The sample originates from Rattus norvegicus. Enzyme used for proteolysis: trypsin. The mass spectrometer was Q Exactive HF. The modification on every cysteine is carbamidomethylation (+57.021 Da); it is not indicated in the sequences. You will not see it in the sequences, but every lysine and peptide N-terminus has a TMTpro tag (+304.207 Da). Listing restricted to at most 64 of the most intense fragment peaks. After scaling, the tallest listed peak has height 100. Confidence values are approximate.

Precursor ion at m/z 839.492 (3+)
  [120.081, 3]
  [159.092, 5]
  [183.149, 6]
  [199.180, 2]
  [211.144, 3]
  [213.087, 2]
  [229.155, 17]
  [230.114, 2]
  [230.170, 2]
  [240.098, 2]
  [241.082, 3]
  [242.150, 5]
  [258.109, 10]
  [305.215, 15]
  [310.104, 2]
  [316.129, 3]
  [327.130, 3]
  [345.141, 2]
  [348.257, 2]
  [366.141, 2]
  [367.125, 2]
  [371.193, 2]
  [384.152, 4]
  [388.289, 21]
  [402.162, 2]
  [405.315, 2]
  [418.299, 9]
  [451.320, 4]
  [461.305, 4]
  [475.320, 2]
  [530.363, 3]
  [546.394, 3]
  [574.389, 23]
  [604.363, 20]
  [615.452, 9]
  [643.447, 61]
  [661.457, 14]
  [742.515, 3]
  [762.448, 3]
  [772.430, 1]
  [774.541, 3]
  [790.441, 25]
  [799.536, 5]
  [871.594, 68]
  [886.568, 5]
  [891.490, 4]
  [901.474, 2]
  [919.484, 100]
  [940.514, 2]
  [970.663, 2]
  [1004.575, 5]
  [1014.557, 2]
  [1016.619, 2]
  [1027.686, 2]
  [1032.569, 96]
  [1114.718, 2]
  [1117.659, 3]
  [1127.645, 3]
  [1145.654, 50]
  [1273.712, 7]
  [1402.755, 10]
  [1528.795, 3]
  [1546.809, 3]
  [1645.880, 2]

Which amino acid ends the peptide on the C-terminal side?
That is leucine or isoleucine (L/I).

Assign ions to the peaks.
{"229.155": "y2+ +PL", "661.457": "y3+ +K", "774.541": "y4+ +L", "871.594": "y5+ +P", "970.663": "y6+ +V", "1027.686": "y7+ +G", "1114.718": "y8+ +S", "418.299": "b1+ +I", "475.320": "b2+ +G", "604.363": "b3+ +E", "790.441": "b4+ +W", "919.484": "b5+ +E", "1032.569": "b6+ +L", "1145.654": "b7+ +I", "1273.712": "b8+ +Q", "1402.755": "b9+ +E", "1546.809": "b11+ +SG", "1645.880": "b12+ +V", "211.144": "y2-H2O+", "643.447": "y3-H2O+", "772.430": "b4-H2O+", "901.474": "b5-H2O+", "1014.557": "b6-H2O+", "1127.645": "b7-H2O+", "1528.795": "b11-H2O+", "762.448": "a4+", "891.490": "a5+", "1004.575": "a6+", "1117.659": "a7+", "230.114": "int QE-CO", "240.098": "int QE-H2O", "242.150": "int IQ", "258.109": "int QE", "316.129": "int EW", "327.130": "int QES-H2O", "345.141": "int QES", "371.193": "int IQE", "402.162": "int QESG", "530.363": "int KP", "546.394": "int LK", "742.515": "int VPLK", "159.092": "immonium W", "305.215": "cleaved tag"}

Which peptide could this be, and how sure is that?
{"IGEWELIQESGVPLKPL": 0.99}

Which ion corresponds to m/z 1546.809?
m/z 1546.809 corresponds to b11+, i.e. the first 11 residues (IGEWELIQESG), charge 1+.

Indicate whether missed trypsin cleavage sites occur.
Zero missed sites.

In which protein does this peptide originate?
Ubiquitin carboxyl-terminal hydrolase (Usp5, A6ILL7), residues 304 to 320.

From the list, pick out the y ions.
y2, y3, y4, y5, y6, y7 and y8.